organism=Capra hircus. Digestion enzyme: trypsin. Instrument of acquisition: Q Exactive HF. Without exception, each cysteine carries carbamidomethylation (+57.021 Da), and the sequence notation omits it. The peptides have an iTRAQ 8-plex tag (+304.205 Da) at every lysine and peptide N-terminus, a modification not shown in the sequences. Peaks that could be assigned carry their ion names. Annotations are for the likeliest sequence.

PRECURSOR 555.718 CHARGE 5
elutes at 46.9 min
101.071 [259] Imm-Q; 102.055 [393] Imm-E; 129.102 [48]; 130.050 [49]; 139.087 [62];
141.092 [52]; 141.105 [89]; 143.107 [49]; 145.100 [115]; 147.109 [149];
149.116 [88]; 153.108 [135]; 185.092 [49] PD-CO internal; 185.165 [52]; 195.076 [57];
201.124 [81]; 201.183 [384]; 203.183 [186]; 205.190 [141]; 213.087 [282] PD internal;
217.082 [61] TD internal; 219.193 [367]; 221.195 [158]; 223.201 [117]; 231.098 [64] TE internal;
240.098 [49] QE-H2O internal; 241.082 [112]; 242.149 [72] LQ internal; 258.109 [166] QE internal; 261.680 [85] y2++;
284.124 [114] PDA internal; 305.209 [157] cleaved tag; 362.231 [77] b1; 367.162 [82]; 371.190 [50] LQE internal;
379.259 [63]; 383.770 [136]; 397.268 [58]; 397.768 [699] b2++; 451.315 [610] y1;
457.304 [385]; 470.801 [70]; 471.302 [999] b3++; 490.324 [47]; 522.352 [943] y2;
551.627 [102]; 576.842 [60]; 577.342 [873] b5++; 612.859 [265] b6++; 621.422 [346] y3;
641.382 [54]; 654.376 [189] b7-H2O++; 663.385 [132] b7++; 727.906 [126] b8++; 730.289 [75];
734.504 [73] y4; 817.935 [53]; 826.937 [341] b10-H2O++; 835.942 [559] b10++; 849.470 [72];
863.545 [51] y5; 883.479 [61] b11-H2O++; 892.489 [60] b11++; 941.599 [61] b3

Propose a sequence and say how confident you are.
GKFPDATETDLQELVAK
Posterior probability: 99%
Other possibilities: -

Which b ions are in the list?
b1, b2, b3, b5, b6, b7, b8, b10 and b11.

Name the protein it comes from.
Vitamin D-binding protein (GC, Q3MHN5, Bos taurus), residues 427 to 443 (shared; other genes: 1).

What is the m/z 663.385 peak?
The ion observed at m/z 663.385 is b7++. It represents the first 7 residues (GKFPDAT), charge 2+.